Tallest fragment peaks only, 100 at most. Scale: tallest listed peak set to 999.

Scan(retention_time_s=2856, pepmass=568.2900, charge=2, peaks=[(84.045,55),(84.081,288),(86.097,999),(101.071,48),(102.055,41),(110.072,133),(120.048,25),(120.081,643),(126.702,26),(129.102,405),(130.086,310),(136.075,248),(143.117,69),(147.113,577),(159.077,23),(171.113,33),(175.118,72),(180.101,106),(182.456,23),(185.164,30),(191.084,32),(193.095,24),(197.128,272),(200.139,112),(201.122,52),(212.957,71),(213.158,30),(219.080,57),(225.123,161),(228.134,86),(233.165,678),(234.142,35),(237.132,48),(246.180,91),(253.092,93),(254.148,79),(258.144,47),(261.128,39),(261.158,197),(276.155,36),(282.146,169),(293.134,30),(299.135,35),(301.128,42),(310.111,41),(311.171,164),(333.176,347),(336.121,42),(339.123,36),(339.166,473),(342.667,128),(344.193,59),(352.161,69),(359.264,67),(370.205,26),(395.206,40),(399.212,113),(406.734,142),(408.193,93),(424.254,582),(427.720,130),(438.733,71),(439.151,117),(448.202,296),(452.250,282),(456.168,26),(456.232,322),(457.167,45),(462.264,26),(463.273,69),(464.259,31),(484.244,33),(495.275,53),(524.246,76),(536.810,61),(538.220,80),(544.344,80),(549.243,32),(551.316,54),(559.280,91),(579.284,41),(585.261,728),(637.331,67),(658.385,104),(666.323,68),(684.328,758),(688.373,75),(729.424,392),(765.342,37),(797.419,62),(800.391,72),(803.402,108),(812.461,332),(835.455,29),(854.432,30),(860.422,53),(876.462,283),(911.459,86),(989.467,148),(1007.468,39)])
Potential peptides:
1. [Gln->pyro-Glu]-QLGGIVHDGEK, probability 0.99
Modifications: cyclisation to pyroglutamate on the N-terminus
Error: -1.3 ppm
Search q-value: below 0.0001
From protein: Peroxisomal sarcosine oxidase (PIPOX, Q29RU9)
Organism: Bos taurus
Annotated peaks: [(147.113, "y1"), (276.155, "y2"), (333.176, "y3"), (448.202, "y4"), (585.261, "y5"), (293.134, "y5^2"), (684.328, "y6"), (342.667, "y6^2"), (797.419, "y7"), (399.212, "y7^2"), (854.432, "y8"), (427.720, "y8^2"), (911.459, "y9"), (456.232, "y9^2"), (225.123, "b2"), (282.146, "b3"), (339.166, "b4"), (452.250, "b5"), (551.316, "b6"), (688.373, "b7"), (803.402, "b8"), (860.422, "b9"), (989.467, "b10"), (129.102, "y1-18"), (130.086, "y1-17"), (258.144, "y2-18"), (666.323, "y6-18"), (84.045, "a1"), (197.128, "a2"), (254.148, "a3"), (311.171, "a4"), (424.254, "a5"), (559.280, "precursor-18^2"), (143.117, "internal LG-28"), (171.113, "internal LG"), (185.164, "internal IV-28"), (213.158, "internal IV"), (228.134, "internal LGG"), (237.132, "internal VH"), (253.092, "internal HD"), (352.161, "internal VHD"), (84.081, "imm K-17"), (86.097, "imm L/I"), (101.071, "imm Q"), (102.055, "imm E"), (110.072, "imm H")]

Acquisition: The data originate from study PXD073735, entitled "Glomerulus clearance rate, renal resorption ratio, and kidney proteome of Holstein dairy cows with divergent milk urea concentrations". Sample: Bos taurus. Recorded for this sample: strain: German Holstein; material: kidney cortex and medulla; medium: total mixed ration, 15% crude protein. Cleavage enzyme: trypsin. Instrument used: Q Exactive HF.